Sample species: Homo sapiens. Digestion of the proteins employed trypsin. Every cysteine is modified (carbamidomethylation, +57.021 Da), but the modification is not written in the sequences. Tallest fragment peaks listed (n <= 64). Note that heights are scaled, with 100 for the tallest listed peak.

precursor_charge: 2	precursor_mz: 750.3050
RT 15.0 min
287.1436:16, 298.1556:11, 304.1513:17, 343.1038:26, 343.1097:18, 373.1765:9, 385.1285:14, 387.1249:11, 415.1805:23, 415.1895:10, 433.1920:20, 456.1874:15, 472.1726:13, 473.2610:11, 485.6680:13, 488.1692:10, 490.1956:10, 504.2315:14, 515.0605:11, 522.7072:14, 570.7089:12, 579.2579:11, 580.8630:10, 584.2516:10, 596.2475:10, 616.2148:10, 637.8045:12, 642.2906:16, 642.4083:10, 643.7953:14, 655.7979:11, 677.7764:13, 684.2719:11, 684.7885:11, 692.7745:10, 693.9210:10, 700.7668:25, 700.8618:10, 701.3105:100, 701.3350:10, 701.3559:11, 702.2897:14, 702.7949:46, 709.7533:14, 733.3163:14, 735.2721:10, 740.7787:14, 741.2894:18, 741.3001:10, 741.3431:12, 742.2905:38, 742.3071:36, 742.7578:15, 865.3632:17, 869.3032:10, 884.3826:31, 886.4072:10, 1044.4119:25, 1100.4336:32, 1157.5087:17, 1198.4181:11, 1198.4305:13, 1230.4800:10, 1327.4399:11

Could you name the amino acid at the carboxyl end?
Lysine, symbol K.

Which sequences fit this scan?
VY(+79.97)LCNQDENHK (0.99)

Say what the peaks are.
b2+ at 343.1038, b3+ at 456.1874, y8++ at 522.7072, y9++ at 579.2579, b4+ at 616.2148, y5+ at 642.2906, y10++ at 700.7668, precursor-H3PO4++ at 701.3105, precursor-H2O++ at 741.3001, y7+ at 884.3826, y8+ at 1044.4119, y9+ at 1157.5087, b9-H2O+ at 1198.4181

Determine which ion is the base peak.
The peak at m/z 701.3105 comes from precursor-H3PO4++, that is, the whole peptide after loss of phosphoric acid.

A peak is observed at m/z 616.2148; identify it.
Peak at m/z 616.2148, assigned b4+: the first 4 residues (VYLC), charge 1+.

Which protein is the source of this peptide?
Desmocollin-2 (DSC2, Q02487), residues 838 to 848.

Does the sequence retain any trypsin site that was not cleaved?
No site was missed.